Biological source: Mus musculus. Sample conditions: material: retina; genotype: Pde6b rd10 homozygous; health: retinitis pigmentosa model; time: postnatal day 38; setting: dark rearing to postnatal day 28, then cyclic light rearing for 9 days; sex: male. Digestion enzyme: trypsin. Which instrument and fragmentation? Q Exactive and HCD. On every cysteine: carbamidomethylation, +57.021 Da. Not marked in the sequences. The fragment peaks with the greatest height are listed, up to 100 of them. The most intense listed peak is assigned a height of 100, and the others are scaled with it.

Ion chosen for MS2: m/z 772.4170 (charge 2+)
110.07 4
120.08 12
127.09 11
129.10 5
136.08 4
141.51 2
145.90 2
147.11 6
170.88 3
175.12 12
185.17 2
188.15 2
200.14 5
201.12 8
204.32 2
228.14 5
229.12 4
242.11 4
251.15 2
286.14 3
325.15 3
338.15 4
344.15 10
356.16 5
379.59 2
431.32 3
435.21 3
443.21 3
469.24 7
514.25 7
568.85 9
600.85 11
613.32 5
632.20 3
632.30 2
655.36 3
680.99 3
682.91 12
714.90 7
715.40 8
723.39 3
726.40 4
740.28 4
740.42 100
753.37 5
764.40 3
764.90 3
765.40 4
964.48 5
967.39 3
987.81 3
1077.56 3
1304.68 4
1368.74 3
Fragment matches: y1 = 175.12; a2 = 201.12; b2 = 229.12; int DVA = 286.14; b3 = 344.15; b4 = 443.21; b5 = 514.25; y11-64^2+ = 568.85; y11^2+ = 600.85; b6 = 613.32; y13-64^2+ = 682.91; y13^2+ = 714.90; y13^2+ iso1 = 715.40; b7 = 726.40; prec-64^2+ = 740.42
Proposed peptides:
#1 DLDVAVLVGSM(+15.99)PRR, 99%
Elemental formula: C65H114N20O21S
Calculated mass: 1542.8188 Da
Share of listed intensity explained: 57%
Bonds covered: 8 of 13
Protein: Malate dehydrogenase, cytoplasmic (Mdh1, P14152)
Protein positions: 80-93
Organism: Mus musculus
Observed mass: 1542.819 Da
Stretches of unproven order: V8-R13